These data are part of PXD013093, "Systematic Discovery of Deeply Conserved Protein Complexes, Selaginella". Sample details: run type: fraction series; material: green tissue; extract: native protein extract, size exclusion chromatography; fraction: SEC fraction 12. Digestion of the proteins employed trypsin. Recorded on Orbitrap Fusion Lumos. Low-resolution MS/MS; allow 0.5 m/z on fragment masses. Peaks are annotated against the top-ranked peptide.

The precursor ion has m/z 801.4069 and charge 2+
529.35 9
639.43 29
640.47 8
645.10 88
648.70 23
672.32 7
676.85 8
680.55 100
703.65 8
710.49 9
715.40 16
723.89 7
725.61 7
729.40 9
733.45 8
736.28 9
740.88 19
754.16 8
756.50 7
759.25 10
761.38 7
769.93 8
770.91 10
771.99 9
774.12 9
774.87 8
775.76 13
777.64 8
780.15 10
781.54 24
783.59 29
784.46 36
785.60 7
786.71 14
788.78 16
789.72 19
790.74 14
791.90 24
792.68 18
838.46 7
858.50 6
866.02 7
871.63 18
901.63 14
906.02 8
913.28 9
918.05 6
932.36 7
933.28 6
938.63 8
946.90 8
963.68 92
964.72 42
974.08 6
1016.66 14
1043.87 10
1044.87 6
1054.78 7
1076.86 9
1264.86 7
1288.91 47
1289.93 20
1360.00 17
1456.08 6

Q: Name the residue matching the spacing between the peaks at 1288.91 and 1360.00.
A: With a residue mass of 71.04, alanine (A) matches the gap of 71.09.

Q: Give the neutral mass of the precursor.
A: (m/z − 1.00728) × 2 = 1600.799 Da.

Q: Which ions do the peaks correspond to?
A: 639.43: b6, 640.47: b6 iso1, 645.10: y11++, 680.55: y12++, 703.65: y6, 963.68: y8, 964.72: y8 iso1, 1076.86: y9, 1288.91: y11, 1289.93: y11 iso1, 1360.00: y12, 1456.08: b13

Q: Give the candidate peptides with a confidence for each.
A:
1. IEAPDLPYNDDVLK - 0.99

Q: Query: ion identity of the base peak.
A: m/z 680.55 is assigned as y12++, that is, the last 12 residues (APDLPYNDDVLK), charge 2+.

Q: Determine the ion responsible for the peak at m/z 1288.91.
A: Ion y11 is the peak at m/z 1288.91: the last 11 residues (PDLPYNDDVLK), charge 1+.

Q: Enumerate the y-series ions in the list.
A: y6, y8, y9, y11 and y12.